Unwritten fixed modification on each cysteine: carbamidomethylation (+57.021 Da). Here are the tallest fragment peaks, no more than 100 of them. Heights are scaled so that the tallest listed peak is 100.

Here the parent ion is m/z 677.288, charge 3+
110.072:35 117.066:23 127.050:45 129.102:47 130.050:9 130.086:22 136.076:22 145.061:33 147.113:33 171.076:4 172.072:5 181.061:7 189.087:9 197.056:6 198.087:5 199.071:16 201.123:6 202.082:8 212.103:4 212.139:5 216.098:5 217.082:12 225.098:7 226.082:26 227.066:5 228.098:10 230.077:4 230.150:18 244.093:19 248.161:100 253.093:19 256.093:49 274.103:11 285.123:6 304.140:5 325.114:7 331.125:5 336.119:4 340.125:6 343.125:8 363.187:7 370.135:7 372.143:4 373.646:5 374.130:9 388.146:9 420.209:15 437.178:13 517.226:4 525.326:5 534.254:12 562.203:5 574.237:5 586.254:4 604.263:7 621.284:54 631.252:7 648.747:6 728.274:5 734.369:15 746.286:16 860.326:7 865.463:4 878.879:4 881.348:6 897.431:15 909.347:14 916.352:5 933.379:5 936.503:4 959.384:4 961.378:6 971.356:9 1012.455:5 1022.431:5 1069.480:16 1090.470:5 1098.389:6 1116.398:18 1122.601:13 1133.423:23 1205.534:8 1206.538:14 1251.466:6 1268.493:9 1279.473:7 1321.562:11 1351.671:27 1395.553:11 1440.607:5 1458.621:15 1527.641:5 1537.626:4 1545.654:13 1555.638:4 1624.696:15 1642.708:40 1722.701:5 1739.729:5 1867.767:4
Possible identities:
* GSENPSHDHGDYISNGDTK, 99%
Modified residues: none
Formula: C82H120N26O35
Theoretical neutral mass: 2028.8409 Da
Bond coverage: 17 of 18
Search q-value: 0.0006
Neutral mass: 2028.842 Da
Residues whose order the peaks leave open: G1-S2
Identified fragments:
248.16: y2
621.28: y6
256.09: b3-H2O
129.10: y1-H2O
127.05: b2-H2O
1642.71: y15
110.07: imm H
145.06: b2
147.11: y1
226.08: int(EN-H2O)
117.07: a2
1133.42: b11
136.08: imm Y
130.09: y1-NH3
253.09: int(HD)
244.09: int(EN)
230.15: y2-H2O
1116.40: b11-NH3
199.07: int(SE-H2O)
1069.48: y10
1458.62: y13
734.37: y7
1624.70: y15-H2O
897.43: y8
420.21: y4
1206.54: y11
1545.65: y14
437.18: int(PSHD)
217.08: int(SE)
534.25: y5
274.10: b3
1321.56: y12
374.13: int(SNGD)
189.09: int(SE-CO)
388.15: b4
202.08: int(SN)
225.10: int(SH)
370.14: b4-H2O
363.19: y3
604.26: y6-NH3
340.13: int(SHD)
961.38: b9
201.12: int(IS)
648.75: b12++
933.38: a9
574.24: int(PSHDH)
1440.61: y13-H2O
172.07: int(NG)
1012.46: y9
331.13: int(SEN)
1527.64: y14-H2O
216.10: int(EN-CO)
1739.73: y16-NH3
212.10: int(NP)
586.25: y16+++
878.88: y16++
1867.77: y17-H2O
336.12: int(GDY)
517.23: y5-NH3

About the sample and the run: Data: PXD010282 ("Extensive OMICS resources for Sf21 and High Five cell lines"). Species listed for the study: Spodoptera frugiperda and Trichoplusia ni. Sample details: strain: Sf21; material: cells; extract: tryptic peptides, high pH reversed-phase prefractionated; method: MaxQuant Andromeda peak list, HCD FTMS. Proteolytic enzyme: trypsin. These are deconvoluted peaks, so an ion of higher charge, the precursor included, can appear at its 1+ m/z.